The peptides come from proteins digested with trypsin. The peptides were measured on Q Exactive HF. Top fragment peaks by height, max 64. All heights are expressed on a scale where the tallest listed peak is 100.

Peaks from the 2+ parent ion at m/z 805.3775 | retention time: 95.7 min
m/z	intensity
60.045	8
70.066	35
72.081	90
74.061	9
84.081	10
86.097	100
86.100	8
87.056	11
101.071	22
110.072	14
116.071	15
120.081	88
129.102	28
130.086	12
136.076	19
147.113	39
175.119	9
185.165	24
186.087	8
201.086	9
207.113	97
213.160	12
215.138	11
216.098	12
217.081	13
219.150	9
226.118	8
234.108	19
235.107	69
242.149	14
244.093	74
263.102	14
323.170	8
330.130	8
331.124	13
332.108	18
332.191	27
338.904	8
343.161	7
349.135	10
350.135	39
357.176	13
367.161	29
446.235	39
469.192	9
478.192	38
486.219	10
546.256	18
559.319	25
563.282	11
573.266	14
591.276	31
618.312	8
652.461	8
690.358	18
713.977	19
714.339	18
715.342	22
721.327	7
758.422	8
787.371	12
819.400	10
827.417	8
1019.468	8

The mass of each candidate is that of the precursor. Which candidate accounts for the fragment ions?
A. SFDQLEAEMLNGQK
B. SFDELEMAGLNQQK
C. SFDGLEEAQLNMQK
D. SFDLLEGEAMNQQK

The answer is A, SFDQLEAEMLNGQK. A count of matched b and y ions gives 10 for A, 4 for B, 3 for C and 3 for D.

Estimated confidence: 0.99
Fragment annotation:
60.045 a1
84.081 immonium K-NH3
86.097 immonium L/I
87.056 immonium N
101.071 immonium Q
120.081 immonium F
129.102 y1-H2O
130.086 y1-NH3
147.113 y1
186.087 int(GQ)
201.086 int(EA)
207.113 a2
216.098 int(DQ-CO)
235.107 b2
242.149 int(QL)
244.093 int(DQ)
263.102 int(FD)
330.130 int(EAE)
332.191 y3
350.135 b3
357.176 int(DQL)
446.235 y4
478.192 b4
486.219 int(DQLE)
559.319 y5
563.282 a5
573.266 b5-H2O
591.276 b5
690.358 y6
819.400 y7